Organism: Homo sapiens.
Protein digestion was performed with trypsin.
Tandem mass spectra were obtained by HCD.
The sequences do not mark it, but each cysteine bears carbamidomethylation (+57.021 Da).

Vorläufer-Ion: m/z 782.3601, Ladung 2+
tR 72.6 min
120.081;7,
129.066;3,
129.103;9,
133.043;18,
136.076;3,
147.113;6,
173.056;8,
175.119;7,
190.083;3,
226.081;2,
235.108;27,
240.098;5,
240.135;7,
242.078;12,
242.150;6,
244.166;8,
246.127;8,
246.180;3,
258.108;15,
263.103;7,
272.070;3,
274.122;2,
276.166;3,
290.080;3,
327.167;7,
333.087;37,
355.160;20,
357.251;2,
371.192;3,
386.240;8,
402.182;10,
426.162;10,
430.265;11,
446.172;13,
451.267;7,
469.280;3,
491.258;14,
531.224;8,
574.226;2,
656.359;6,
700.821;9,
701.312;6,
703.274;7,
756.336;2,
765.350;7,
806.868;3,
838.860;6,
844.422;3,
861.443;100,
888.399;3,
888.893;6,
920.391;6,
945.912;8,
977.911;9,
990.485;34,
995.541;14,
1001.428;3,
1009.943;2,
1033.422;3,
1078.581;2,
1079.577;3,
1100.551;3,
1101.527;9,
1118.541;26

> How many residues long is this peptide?
The peptide is 13 residues long.

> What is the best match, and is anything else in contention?
  (+43.01)-ECIQEPSSVSQTR: very strong, 99%

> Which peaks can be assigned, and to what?
133.043,imm C(cam)
173.056,b_1+
175.119,y_1+
240.098,int. QE-H2O
242.150,int. IQ
246.127,int. CI-CO
258.108,int. QE
274.122,int. CI
276.166,y_2+
333.087,b_2+
355.160,int. QEP
371.192,int. IQE
402.182,int. CIQ
446.172,b_3+
491.258,y_4+
531.224,int. CIQE
574.226,b_4+
703.274,b_5+
844.422,y_8-NH3+
861.443,y_8+
990.485,y_9+
1101.527,y_10-NH3+
1118.541,y_10+

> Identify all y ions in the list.
y1, y2, y4, y8, y9 and y10.

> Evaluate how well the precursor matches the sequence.
The error is +3.9 ppm, given a calculated m/z of 782.3570.

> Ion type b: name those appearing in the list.
b1, b2, b3, b4 and b5.

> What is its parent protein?
Utrophin (UTRN, P46939), residues 2184 to 2196.